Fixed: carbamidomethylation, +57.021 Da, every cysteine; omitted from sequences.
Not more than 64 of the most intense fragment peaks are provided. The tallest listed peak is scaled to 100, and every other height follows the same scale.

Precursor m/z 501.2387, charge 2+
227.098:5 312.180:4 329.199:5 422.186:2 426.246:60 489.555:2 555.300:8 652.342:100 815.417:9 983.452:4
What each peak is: y3 +PGR 329.199, y4 +P 426.246, y6 +PE 652.342, y7 +Y 815.417
Possible sequences:
- DAYPEPPGR, confident
Chemical formula: C44H64N12O15; Mass error: +1.4 ppm; Matched intensity: 88%; Bond coverage: 4 of 8; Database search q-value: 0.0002; Precursor neutral mass: 1000.463 Da; Residues the ladder does not order: D1-A2, P4-E5, P7-R9

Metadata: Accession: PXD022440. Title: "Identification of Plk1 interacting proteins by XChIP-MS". The sample material stems from Xenopus laevis. Conditions of this sample: material: chromatin immunoprecipitate from sperm nuclei replicated in egg extract; extract: formaldehyde cross-linked chromatin immunoprecipitation, in-gel tryptic digest. The sample was digested using trypsin. Spectrometer: TripleTOF 4600.